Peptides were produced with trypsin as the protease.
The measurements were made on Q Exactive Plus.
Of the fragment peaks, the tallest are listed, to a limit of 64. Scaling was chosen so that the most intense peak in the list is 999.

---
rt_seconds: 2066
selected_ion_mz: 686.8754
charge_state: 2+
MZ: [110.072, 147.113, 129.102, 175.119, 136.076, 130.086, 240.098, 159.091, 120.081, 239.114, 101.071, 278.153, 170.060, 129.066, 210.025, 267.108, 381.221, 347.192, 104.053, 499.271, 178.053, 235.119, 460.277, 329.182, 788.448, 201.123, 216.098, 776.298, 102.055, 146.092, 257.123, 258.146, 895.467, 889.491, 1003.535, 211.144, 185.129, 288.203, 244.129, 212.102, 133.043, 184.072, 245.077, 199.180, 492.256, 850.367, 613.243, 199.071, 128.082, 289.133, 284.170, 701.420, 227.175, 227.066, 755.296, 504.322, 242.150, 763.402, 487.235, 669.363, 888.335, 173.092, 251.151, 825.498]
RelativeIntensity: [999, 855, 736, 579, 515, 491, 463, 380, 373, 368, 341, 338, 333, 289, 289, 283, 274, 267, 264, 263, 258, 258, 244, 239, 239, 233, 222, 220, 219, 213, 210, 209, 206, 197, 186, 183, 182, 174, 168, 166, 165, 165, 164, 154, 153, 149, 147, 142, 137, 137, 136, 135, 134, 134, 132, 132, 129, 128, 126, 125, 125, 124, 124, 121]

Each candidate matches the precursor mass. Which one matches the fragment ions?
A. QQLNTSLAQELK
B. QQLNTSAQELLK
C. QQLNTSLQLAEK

C
The b and y ion matches total 6 for A, 6 for B and 8 for C.

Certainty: secure
Ion assignments: 101.07: a1, 102.06: E immonium, 129.10: y1-H2O, 130.09: y1-NH3, 147.11: y1, 239.11: b2-H2O, 240.10: b2-NH3, 257.12: b2, 258.15: y2-H2O, 329.18: y3-H2O, 347.19: y3, 460.28: y4, 701.42: y6, 788.45: y7, 889.49: y8, 895.47: b8-H2O, 1003.54: y9